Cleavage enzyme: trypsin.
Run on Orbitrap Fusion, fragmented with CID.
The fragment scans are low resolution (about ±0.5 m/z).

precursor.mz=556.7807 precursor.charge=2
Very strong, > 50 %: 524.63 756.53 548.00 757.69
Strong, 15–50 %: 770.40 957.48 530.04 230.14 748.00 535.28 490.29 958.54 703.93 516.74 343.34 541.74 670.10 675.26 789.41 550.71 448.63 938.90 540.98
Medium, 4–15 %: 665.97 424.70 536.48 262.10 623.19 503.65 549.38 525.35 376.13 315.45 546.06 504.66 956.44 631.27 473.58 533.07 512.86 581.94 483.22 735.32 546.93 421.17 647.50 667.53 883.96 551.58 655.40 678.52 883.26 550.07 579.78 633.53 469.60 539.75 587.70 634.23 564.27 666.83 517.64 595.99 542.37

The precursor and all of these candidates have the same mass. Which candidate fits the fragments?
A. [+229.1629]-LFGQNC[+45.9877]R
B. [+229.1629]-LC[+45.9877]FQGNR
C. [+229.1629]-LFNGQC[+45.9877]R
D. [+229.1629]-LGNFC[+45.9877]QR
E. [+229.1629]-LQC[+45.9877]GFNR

Result: A, [+229.1629]-LFGQNC[+45.9877]R. Per candidate, the matched b and y ions number 8 for A, 3 for B, 6 for C, 3 for D and 3 for E.

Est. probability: 98%
Fragment ions: 623.19 is y5 | 770.40 is y6 +F | 343.34 is b1 +[+229.1629]-L | 490.29 is b2 +F | 675.26 is b4 +GQ | 789.41 is b5 +N | 421.17 is y3-NH3 | 315.45 is a1 | 647.50 is a4 | 548.00 is prec-H2O++